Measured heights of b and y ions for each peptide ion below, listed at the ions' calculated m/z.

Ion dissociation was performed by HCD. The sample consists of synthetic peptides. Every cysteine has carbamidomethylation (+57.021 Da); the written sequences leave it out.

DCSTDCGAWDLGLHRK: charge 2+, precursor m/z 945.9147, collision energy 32
147.113; 8 y1
276.065; 51 b2
303.214; 22 y2
440.273; 31 y3
464.145; 11 b4
553.357; 13 y4
576.817; 6 y10^2+
579.172; 9 b5
610.378; 51 y5
656.833; 34 y11^2+
714.346; 8 y12^2+
723.462; 100 y6
764.870; 7 y13^2+
808.386; 25 y14^2+
838.489; 45 y7
867.261; 9 b8
872.862; 8 b15^2+
888.401; 34 y15^2+
1024.569; 63 y8
1095.606; 24 y9
1152.627; 57 y10
1312.658; 43 y11
1427.685; 26 y12
1528.733; 18 y13
1615.765; 16 y14

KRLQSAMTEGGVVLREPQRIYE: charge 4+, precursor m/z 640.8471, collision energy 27
148.060; 8 y1
342.711; 14 b6^2+
408.231; 14 b7^2+
458.755; 8 b8^2+
523.277; 14 b9^2+
526.346; 4 b4
551.787; 4 b10^2+
580.309; 4 y4
582.644; 6 y15^3+
602.328; 8 y9^2+
626.324; 2 y16^3+
629.832; 4 b12^2+
651.862; 14 y10^2+
684.415; 14 b6
701.396; 6 y11^2+
729.907; 24 y12^2+
758.418; 100 y13^2+
805.420; 4 y6
811.429; 2 y21^3+
815.456; 14 b7
822.939; 56 y14^2+
873.463; 64 y15^2+
916.503; 2 b8
938.983; 16 y16^2+

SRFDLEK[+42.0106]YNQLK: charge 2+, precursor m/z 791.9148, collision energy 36
147.113; 37 y1
244.140; 12 b2
260.197; 23 y2
388.255; 6 y3
391.209; 4 b3
459.738; 26 b7^2+
502.298; 10 y4
506.236; 58 b4
541.269; 2 b8^2+
598.291; 5 b9^2+
619.320; 20 b5
662.320; 16 b10^2+
665.362; 8 y5
718.862; 2 b11^2+
748.362; 67 b6
835.467; 7 y6
918.468; 100 b7
964.510; 2 y7
1077.594; 6 y8
1081.531; 41 b8
1192.621; 2 y9
1195.574; 60 b9
1323.633; 32 b10
1339.689; 1 y10
1436.717; 6 b11

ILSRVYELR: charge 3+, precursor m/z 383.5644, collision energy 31
175.119; 19 y1
227.175; 2 b2
288.203; 43 y2
340.192; 2 y5^2+
417.246; 4 y3
418.243; 3 y6^2+
461.759; 70 y7^2+
518.301; 100 y8^2+
580.309; 10 y4
679.377; 12 y5
861.483; 3 b7

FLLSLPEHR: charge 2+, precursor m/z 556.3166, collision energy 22
175.119; 4 y1
261.160; 86 b2
312.178; 7 y2
326.182; 2 y5^2+
369.698; 5 y6^2+
374.244; 21 b3
426.240; 77 y7^2+
441.220; 2 y3
461.276; 17 b4
482.782; 15 y8^2+
538.273; 100 y4
574.360; 12 b5
651.357; 15 y5
738.389; 43 y6
851.473; 43 y7
937.514; 1 b8
964.557; 1 y8

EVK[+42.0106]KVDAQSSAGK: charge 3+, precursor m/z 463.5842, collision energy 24
147.113; 3 y1
204.134; 11 y2
225.121; 5 y5^2+
229.118; 4 b2
275.171; 11 y3
289.151; 7 y6^2+
324.669; 5 y7^2+
362.203; 54 y4
431.717; 3 y9^2+
449.235; 100 y5
495.764; 60 y10^2+
577.294; 27 y6
580.817; 77 y11^2+
630.351; 5 y12^2+
648.331; 20 y7
763.358; 19 y8
812.451; 2 b7
862.427; 5 y9

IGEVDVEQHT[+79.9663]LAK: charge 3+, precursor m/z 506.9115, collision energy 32
147.113; 77 y1
171.113; 60 b2
218.150; 41 y2
300.155; 18 b3
331.234; 15 y3
503.242; 23 y8^2+
560.755; 39 y9^2+
610.290; 36 y10^2+
649.307; 14 y5
703.322; 100 y12^2+
906.408; 29 y7
1005.477; 19 y8
1120.503; 27 y9
1219.572; 7 y10